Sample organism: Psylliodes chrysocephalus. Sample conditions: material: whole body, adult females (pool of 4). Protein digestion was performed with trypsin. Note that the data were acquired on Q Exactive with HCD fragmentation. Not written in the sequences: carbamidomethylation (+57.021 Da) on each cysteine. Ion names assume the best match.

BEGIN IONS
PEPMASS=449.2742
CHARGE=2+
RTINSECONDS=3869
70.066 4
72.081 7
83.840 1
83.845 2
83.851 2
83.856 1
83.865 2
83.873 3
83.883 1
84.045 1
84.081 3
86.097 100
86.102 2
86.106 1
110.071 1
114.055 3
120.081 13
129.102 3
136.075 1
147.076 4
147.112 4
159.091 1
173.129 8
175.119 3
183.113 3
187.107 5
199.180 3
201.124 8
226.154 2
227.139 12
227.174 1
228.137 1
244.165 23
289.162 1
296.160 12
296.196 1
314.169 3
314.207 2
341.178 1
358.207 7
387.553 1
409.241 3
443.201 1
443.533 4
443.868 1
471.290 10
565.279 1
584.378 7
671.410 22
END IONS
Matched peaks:
mz,ion
147.112,y1
244.165,y2
358.207,y3
471.290,y4
584.378,y5
671.410,y6
114.055,b1
227.139,b2
314.169,b3
129.102,y1-H2O
226.154,y2-H2O
341.178,y3-NH3
296.160,b3-H2O
409.241,b4-H2O
173.129,internal IS-CO
183.113,internal IS-H2O
199.180,internal LL-CO
201.124,internal IS
227.174,internal LL
296.196,internal ISL-H2O
314.207,internal ISL
70.066,immonium P
84.081,immonium K-NH3
86.097,immonium L/I
Best match: [Acetyl]-AISLLNPK
Match confidence: 99%
Also possible: nothing close
PTMs: acetylation on the N-terminus; Chemical formula: C41H72N10O12; Calculated mass: 896.5331 Da; Precursor error: +0.8 ppm; Bond coverage: 7 of 7; Protein: Chaperonin (PSYICH_LOCUS12621, A0A9P0D070); Taxon: Psylliodes chrysocephalus; Order not fixed by the main ion series: none